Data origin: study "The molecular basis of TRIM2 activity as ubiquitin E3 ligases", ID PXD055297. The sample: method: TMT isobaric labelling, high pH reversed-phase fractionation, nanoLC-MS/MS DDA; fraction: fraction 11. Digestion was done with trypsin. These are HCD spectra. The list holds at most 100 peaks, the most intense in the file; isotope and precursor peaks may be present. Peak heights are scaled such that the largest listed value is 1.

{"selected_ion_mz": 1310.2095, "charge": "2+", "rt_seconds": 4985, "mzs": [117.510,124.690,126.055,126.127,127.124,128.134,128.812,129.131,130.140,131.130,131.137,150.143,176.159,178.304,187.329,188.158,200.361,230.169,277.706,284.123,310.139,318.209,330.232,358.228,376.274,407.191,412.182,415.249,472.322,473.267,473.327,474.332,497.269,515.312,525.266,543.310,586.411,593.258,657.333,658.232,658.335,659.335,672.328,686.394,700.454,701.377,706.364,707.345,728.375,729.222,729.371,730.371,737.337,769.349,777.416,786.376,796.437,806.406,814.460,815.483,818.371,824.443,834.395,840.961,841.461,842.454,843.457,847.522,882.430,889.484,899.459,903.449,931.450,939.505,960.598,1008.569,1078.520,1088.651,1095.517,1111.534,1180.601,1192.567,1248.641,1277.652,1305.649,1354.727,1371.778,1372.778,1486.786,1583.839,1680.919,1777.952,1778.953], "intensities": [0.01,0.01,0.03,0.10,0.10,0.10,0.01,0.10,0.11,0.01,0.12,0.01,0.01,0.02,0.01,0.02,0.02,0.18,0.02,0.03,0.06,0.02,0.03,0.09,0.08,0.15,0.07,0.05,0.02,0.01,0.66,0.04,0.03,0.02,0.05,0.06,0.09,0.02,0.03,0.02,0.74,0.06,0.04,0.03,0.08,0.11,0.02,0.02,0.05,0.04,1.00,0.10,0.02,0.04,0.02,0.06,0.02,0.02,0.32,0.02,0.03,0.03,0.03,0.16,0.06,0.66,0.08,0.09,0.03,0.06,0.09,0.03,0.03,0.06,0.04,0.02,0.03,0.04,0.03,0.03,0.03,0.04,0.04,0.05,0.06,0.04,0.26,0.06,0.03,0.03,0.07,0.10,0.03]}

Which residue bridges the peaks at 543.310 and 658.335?
Observed 115.025, residue mass 115.027, matched to aspartate (D).

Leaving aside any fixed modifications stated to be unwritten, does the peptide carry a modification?
Yes. Mods: a TMT 6/10/11-plex tag on the N-terminus and a TMT 6/10/11-plex tag on K20.

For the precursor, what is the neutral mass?
Mass (neutral) 2618.404 Da, computed as (m/z − 1.00728) × 2.

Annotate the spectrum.
376.274 [y1 +K(tmt)]; 473.327 [y2 +P]; 586.411 [y3 +L]; 700.454 [y4 +N]; 847.522 [y5 +F]; 960.598 [y6 +I]; 1371.778 [y10]; 686.394 [y10^2]; 1680.919 [y13 +PPD]; 840.961 [y13^2]; 1777.952 [y14 +P]; 889.484 [y14^2]; 358.228 [b1 +(tmt)-Q]; 415.249 [b2 +G]; 543.310 [b3 +Q]; 658.335 [b4 +D]; 729.371 [b5 +A]; 842.454 [b6 +I]; 939.505 [b7 +P]; 1248.641 [b10 +PPD]; 824.443 [b6-H2O]; 330.232 [a1]; 515.312 [a3]; 701.377 [a5]; 814.460 [a6]; 284.123 [int PGE]; 310.139 [int PPD]; 407.191 [int PPPD]; 412.182 [int PGEQ]; 525.266 [int PGEQI]; 593.258 [int PPDPGE]; 672.328 [int PGEQIF]; 230.169 [cleaved tag]; 126.127 [tag reporter]; 127.124 [tag reporter]; 128.134 [tag reporter]; 129.131 [tag reporter]; 130.140 [tag reporter]; 131.130 [tag reporter]; 131.137 [tag reporter]; 474.332 [y2 iso1]; 659.335 [b4 iso1]; 730.371 [b5 iso1]; 841.461 [y13^2 iso1]; 843.457 [b6 iso1]; 1372.778 [y10 iso1]; 1778.953 [y14 iso1]

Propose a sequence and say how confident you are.
(tmt)-QGQDAIPPPDPGEQIFNLPK(tmt)
Match probability: 99%
Runners-up: -

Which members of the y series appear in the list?
y1, y2, y3, y4, y5, y6, y10, y13 and y14.

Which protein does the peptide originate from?
Microtubule-associated protein RP/EB family member 2 (MAPRE2, Q15555, Homo sapiens), residues 174 to 193 (shared; other genes: 1).

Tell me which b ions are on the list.
b1, b2, b3, b4, b5, b6, b7 and b10.